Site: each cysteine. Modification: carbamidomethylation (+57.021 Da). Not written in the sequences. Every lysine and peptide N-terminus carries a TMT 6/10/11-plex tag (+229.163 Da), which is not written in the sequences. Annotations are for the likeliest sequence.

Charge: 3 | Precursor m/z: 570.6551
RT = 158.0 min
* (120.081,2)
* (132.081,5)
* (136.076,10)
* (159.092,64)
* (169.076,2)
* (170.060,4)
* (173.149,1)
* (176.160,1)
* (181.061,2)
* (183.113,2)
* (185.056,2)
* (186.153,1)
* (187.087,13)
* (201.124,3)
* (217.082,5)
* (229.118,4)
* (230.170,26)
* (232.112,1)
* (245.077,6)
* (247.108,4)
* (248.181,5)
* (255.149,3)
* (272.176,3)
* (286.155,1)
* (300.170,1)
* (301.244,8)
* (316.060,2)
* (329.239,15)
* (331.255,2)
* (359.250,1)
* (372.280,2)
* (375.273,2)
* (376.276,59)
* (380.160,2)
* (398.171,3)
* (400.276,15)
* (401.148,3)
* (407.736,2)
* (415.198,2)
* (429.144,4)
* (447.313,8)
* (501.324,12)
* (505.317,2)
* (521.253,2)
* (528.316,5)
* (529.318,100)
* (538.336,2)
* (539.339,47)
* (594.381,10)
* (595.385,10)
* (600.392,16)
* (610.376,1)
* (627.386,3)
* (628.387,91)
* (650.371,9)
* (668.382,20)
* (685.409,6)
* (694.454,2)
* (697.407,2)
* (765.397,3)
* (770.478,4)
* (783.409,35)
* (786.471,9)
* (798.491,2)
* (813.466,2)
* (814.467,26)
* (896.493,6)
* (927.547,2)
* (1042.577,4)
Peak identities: 376.276 -> y1; 539.339 -> y2; 668.382 -> y3; 783.409 -> y4; 896.493 -> y5; 329.239 -> b1; 400.276 -> b2; 529.318 -> b3; 628.387 -> b4; 814.467 -> b5; 927.547 -> b6; 1042.577 -> b7; 359.250 -> y1-NH3; 650.371 -> y3-H2O; 765.397 -> y4-H2O; 610.376 -> b4-H2O; 301.244 -> a1; 372.280 -> a2; 501.324 -> a3; 600.392 -> a4; 786.471 -> a5; 201.124 -> int EV-CO; 217.082 -> int DE-CO; 229.118 -> int EV; 245.077 -> int DE; 272.176 -> int WL-CO; 286.155 -> int VW; 300.170 -> int WL; 415.198 -> int EVW; 136.076 -> imm. Y; 159.092 -> imm. W; 230.170 -> cleaved tag
Possible identities:
#1 VAEVWLDEYK (prob. 0.99)
Formula: C75[13C]8H126N14[15N]2O22 | Calculated mass: 1708.9442 Da | Error: -0.4 ppm | Matched intensity: 83% | Bonds covered: 9 of 9 | Species: Homo sapiens | Residues whose order the peaks leave open: none

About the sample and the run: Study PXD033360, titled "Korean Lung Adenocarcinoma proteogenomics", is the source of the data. This one is from Homo sapiens. Cleavage enzyme: trypsin. Instrument = Q Exactive; fragmentation = HCD.